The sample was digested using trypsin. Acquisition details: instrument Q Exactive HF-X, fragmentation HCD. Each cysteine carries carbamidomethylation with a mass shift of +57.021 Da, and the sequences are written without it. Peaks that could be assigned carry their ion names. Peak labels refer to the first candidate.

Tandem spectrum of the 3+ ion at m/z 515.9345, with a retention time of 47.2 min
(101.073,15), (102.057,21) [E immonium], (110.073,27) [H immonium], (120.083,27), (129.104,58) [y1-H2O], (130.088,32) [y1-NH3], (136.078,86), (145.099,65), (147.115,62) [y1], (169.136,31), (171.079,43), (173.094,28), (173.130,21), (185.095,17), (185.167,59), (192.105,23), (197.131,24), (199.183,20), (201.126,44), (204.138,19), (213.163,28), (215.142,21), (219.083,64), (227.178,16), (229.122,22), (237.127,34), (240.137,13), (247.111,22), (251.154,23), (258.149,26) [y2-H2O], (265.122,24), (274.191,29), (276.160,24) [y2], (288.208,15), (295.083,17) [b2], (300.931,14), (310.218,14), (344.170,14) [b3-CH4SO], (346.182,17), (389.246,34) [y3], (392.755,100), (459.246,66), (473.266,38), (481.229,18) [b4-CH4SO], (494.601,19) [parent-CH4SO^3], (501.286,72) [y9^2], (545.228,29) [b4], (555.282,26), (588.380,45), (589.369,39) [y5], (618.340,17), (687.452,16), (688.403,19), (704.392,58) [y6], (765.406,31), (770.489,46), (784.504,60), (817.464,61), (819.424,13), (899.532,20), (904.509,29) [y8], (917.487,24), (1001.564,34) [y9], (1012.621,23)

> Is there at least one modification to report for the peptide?
Yes. Modification list: oxidation on M1 and oxidation on M2.

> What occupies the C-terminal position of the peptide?
K, lysine.

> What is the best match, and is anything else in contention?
{"M[Oxidation]M[Oxidation]LHPSIDSLLEK": "very high, 99%"}

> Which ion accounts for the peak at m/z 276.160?
m/z 276.160: y2, the last 2 residues (EK), charge 1+.

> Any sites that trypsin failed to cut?
There are none.

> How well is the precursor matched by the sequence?
Theory gives m/z 515.9266; the error is then +15.4 ppm.

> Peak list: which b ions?
b2 and b4.